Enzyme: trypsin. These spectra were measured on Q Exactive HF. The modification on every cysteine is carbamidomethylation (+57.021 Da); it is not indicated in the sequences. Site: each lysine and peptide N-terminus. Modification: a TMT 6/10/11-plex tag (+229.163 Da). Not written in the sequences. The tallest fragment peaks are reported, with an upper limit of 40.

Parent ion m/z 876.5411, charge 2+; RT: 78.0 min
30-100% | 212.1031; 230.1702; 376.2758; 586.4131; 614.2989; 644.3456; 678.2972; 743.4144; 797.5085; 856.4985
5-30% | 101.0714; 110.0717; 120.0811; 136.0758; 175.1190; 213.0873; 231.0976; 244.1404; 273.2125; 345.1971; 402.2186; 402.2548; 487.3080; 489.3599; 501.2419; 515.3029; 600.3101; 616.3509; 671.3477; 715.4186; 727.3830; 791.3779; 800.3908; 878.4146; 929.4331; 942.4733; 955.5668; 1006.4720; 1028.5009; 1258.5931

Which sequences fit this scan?
1. DGLEVIVPNPIK | almost certain

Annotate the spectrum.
{"212.1031": "int PN", "230.1702": "tag ion", "345.1971": "b1", "376.2758": "y1", "402.2186": "b2", "487.3080": "a3", "489.3599": "y2", "515.3029": "b3", "586.4131": "y3", "616.3509": "a4", "644.3456": "b4", "715.4186": "a5", "743.4144": "b5", "797.5085": "y5", "856.4985": "b6", "955.5668": "b7"}

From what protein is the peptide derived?
Titin (Ttn, A2ASS6), residues 15191 to 15202.

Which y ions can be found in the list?
y1, y2, y3 and y5.

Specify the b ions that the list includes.
b1, b2, b3, b4, b5, b6 and b7.